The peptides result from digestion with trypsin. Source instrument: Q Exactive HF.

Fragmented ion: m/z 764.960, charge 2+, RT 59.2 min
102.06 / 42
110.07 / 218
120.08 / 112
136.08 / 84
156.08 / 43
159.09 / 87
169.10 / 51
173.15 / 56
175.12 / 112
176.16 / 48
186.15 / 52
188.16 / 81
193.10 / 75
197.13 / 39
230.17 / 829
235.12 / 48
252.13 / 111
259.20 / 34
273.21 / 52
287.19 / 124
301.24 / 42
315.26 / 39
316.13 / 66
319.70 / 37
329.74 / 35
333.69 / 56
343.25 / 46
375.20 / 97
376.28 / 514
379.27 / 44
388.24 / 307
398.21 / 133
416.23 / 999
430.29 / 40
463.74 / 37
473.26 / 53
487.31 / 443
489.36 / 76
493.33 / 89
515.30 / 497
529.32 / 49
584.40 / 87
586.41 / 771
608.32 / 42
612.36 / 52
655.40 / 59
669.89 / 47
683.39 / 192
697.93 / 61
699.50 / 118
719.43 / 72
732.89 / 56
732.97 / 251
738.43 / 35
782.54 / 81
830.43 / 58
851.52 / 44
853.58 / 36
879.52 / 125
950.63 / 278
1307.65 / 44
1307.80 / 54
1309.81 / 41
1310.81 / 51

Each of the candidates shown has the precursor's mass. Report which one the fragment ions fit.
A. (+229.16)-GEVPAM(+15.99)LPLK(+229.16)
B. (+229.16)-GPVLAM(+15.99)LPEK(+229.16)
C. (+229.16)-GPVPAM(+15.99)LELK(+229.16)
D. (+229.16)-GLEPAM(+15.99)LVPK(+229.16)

Option A. Looking at matched b and y ions, we get 10 for A, 2 for B, 3 for C and 3 for D.

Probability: 90%
Assignments: y1 376.28, y2 489.36, y3 586.41, y4 699.50, b1 287.19, b2 416.23, b3 515.30, b4 612.36, b5 683.39, b6 830.43, y5-CH4SO 782.54, y6-CH4SO 853.58, y7-CH4SO 950.63, b7-CH4SO 879.52, a1 259.20, a2 388.24, a3 487.31, a5 655.40, parent-CH4SO^2 732.97, internal PA 169.10, internal VP 197.13, internal PAM(+15.99) 316.13, Imm-E 102.06, tag ion 230.17